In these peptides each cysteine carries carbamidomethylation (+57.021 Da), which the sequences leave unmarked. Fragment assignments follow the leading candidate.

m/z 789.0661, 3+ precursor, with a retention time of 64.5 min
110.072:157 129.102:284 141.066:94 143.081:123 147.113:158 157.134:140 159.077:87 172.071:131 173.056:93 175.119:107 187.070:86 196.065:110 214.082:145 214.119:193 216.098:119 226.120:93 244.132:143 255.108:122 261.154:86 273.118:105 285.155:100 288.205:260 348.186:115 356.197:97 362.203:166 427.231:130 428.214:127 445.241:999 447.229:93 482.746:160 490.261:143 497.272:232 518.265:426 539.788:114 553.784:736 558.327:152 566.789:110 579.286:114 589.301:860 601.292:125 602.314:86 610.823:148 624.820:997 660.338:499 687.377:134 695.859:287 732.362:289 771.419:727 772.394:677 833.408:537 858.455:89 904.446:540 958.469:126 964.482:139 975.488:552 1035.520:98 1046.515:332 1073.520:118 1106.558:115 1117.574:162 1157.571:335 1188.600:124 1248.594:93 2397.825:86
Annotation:
147.11,y1 +K
362.20,y4 +GSA
490.26,y5 +Q
732.36,y7 +NQ
833.41,y8 +T
904.45,y9 +A
975.49,y10 +A
1046.52,y11 +A
1188.60,y13 +AA
772.39,y18 2+
244.13,b2 +DK
447.23,b8 2+
964.48,b9 +A
482.75,b9 2+
1035.52,b10 +A
518.27,b10 2+
1106.56,b11 +A
553.78,b11 2+
589.30,b12 2+ +A
624.82,b13 2+ +A
660.34,b14 2+ +A
695.86,b15 2+ +A
129.10,y1-H2O
601.29,y6-NH3
958.47,y10-NH3
226.12,b2-H2O
141.07,int(SA-H2O)
143.08,int(AA)
159.08,int(SA)
214.12,int(AAA)
216.10,int(TN)
255.11,int(QGS-H2O)
273.12,int(QGS)
285.16,int(AAAA)
110.07,imm(H)
Peptide candidates: {"DKLAQQ(deam)HAAAAAAAAAATNQQGSAK": "50%", "DKLAQ(deam)QHAAAAAAAAAATNQQGSAK": "45%"}
Too few site-determining ions to place the modification firmly.
Source protein: F-box-like/WD repeat-containing protein TBL1XR1 (Tbl1xr1, Q8BHJ5) | Species: Mus musculus

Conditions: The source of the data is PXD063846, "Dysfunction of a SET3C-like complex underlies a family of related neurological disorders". Taxon: Mus musculus. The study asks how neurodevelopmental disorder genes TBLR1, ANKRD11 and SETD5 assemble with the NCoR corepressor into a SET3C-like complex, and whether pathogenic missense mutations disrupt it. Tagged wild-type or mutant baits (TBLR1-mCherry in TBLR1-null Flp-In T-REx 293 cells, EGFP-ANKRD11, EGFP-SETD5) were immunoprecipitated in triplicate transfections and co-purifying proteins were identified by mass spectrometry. Recorded for this sample: strain: Flp-In T-REx 293; material: cells; genotype: TBLR1 knockout; treatment: bait: wild-type TBLR1-mCherry. Protease: trypsin. Fragmentation technique: HCD.